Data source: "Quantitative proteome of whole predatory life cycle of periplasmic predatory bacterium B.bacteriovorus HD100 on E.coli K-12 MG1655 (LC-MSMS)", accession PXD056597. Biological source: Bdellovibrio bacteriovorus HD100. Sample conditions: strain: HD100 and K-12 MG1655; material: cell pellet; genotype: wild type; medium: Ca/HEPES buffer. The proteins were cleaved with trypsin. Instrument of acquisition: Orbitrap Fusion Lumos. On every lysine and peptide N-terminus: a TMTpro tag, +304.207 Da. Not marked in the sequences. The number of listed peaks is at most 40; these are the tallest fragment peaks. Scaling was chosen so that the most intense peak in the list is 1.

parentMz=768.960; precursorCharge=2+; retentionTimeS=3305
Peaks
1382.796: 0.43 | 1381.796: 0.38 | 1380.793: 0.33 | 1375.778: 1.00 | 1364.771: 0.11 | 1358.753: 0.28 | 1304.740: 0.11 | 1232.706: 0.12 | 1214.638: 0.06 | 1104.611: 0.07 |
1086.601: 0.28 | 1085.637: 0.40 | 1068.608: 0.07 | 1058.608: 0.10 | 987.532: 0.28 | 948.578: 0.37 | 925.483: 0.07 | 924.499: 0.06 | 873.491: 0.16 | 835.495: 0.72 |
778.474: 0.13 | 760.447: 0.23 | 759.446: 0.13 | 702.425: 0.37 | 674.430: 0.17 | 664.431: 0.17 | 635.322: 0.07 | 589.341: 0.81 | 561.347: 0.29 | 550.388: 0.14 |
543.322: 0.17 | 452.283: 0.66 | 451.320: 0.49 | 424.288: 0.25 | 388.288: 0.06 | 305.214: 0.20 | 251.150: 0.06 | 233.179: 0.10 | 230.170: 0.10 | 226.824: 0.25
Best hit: FHLGNNVK [99%]
PTMs: only the fixed ones
Chemical formula: C58[13C]14H115N15[15N]4O17
Calculated mass: 1535.9069 Da
Protein match: Large ribosomal subunit protein bL27 (rpmA, Q6MGS4)
Protein positions: 45-52
Organism: Bdellovibrio bacteriovorus
Measured neutral mass: 1535.905 Da
Stretches of unproven order: none
Matched peaks: [(589.341, "b2"), (835.495, "y5"), (452.283, "b1"), (451.320, "y1"), (1085.637, "y7"), (948.578, "y6"), (702.425, "b3"), (561.347, "a2"), (987.532, "b6"), (1086.601, "b7"), (424.288, "a1"), (760.447, "parent-NH3 2+"), (305.214, "intact tag"), (674.430, "a3"), (664.431, "y3"), (543.322, "y7 2+"), (873.491, "b5"), (550.388, "y2"), (778.474, "y4"), (759.446, "b4"), (1058.608, "a7"), (251.150, "int HL")]